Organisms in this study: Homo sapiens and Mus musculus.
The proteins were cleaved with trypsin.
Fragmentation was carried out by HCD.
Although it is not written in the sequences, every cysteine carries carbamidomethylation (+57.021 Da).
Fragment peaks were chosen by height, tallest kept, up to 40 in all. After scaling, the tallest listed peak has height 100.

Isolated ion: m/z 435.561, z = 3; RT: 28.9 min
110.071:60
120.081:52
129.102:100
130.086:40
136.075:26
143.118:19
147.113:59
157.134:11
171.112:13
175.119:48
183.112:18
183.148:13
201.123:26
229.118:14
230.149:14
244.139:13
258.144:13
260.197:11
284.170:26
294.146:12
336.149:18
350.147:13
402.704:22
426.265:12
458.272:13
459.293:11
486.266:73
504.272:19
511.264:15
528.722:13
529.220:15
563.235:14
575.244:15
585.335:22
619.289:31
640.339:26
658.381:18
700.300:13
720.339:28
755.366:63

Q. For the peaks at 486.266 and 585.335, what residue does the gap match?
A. They sit 99.069 apart, and that matches valine (V) (residue mass 99.068).

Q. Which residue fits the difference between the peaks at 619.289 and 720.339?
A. Gap of 101.050 observed, consistent with residue mass 101.048 for threonine (T).

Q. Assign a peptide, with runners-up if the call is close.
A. SRLEVTDDLEK (99%)

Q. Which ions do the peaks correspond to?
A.
ion	m/z
y1-H2O	129.102
b4	486.266
y1	147.113
y1-NH3	130.086
y5	619.289
y6	720.339
b5	585.335
b2	244.139
y2-H2O	258.144
a4	458.272

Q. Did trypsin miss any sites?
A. Missed after R2; count 1.

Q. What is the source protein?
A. Protein phosphatase 1A (PPM1A, P35813, Homo sapiens), residues 256 to 266; the same sequence is also encoded elsewhere (other genes: 1).

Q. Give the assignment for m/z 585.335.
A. m/z 585.335: b5, the first 5 residues (SRLEV), charge 1+.

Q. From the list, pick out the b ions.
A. b2, b4 and b5.